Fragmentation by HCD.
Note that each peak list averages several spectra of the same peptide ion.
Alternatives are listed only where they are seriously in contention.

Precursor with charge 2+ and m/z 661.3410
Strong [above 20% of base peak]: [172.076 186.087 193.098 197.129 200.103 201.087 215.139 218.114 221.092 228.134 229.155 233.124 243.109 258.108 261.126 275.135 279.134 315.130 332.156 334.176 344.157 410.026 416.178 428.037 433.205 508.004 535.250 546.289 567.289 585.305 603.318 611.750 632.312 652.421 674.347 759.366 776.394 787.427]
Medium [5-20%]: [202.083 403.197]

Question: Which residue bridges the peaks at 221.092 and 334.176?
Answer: The distance between the peaks is 113.084, which fits the residue mass of leucine or isoleucine (L/I), 113.084.

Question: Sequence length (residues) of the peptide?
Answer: Number of residues: 14.

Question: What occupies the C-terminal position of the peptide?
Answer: Alanine (A).

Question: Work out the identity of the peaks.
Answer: int GQ 186.087, a2 193.098, int LT-H2O 197.129, y2-H2O 200.103, y2-NH3 201.087, int NS 202.083, int LT 215.139, y2 218.114, b2 221.092, int IN 228.134, int GGQ 243.109, y3-NH3 258.108, y3 275.135, y4-NH3 315.130, y4 332.156, b3 334.176, int TGGQ 344.157, y5-NH3 416.178, y5 433.205, b5 535.250, y6 546.289, y8 674.347, b8-NH3 759.366, b8 776.394, y9 787.427

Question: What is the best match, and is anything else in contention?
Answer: GYINSLGALTGGQA (0.99)

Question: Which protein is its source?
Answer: Isocitrate lyase (aceA, P0A9G6), residues 64 to 77.

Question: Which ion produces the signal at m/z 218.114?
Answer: m/z 218.114 corresponds to y2, i.e. the last 2 residues (QA), charge 1+.

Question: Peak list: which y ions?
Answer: y2, y3, y4, y5, y6, y8 and y9.

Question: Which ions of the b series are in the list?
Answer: b2, b3, b5 and b8.